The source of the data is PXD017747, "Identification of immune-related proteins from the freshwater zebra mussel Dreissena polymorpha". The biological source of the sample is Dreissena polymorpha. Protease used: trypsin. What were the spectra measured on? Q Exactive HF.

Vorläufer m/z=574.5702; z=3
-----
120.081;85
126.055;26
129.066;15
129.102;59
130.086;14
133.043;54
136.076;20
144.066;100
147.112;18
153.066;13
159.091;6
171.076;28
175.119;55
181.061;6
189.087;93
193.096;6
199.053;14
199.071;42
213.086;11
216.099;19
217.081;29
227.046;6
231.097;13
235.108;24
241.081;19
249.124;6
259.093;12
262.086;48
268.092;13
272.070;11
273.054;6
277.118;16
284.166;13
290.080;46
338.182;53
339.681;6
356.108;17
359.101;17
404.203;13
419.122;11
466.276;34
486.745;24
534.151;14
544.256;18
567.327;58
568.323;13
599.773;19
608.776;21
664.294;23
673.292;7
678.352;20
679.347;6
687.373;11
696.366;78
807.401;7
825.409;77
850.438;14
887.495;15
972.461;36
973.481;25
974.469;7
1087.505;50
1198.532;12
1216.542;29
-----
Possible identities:
#1 DTC[+57.0215]EEDFEETKYR: high, 99%
Modified residues: carbamidomethylation on C3; Formula: C71H104N18O30S; Measured neutral mass: 1720.689 Da; Order taken from the database: D1-T2
Peak assignments:
-----
120.081;85 immonium F
126.055;26 n/a
129.066;15 n/a
129.102;59 n/a
130.086;14 n/a
133.043;54 immonium C(cam)
136.076;20 immonium Y
144.066;100 n/a
147.112;18 n/a
153.066;13 n/a
159.091;6 n/a
171.076;28 n/a
175.119;55 y1
181.061;6 n/a
189.087;93 a2
193.096;6 n/a
199.053;14 n/a
199.071;42 b2-H2O
213.086;11 int(ET-H2O)
216.099;19 n/a
217.081;29 b2
227.046;6 n/a
231.097;13 int(ET)
235.108;24 n/a
241.081;19 int(EE-H2O)
249.124;6 int(FE-CO)
259.093;12 int(EE)
262.086;48 int(TC[+57.0215])
268.092;13 n/a
272.070;11 int(C[+57.0215]E-H2O)
273.054;6 n/a
277.118;16 int(FE)
284.166;13 y4++
290.080;46 int(C[+57.0215]E)
338.182;53 y2
339.681;6 y5-H2O++
356.108;17 n/a
359.101;17 b3-H2O
404.203;13 y6-H2O++
419.122;11 int(C[+57.0215]EE)
466.276;34 y3
486.745;24 y7++
534.151;14 int(C[+57.0215]EED)
544.256;18 y8++
567.327;58 y4
568.323;13 n/a
599.773;19 y9-H2O++
608.776;21 y9++
664.294;23 y10-H2O++
673.292;7 y10++
678.352;20 y5-H2O
679.347;6 y5-NH3
687.373;11 n/a
696.366;78 y5
807.401;7 y6-H2O
825.409;77 y6
850.438;14 n/a
887.495;15 n/a
972.461;36 n/a
973.481;25 n/a
974.469;7 n/a
1087.505;50 y8
1198.532;12 y9-H2O
1216.542;29 y9
-----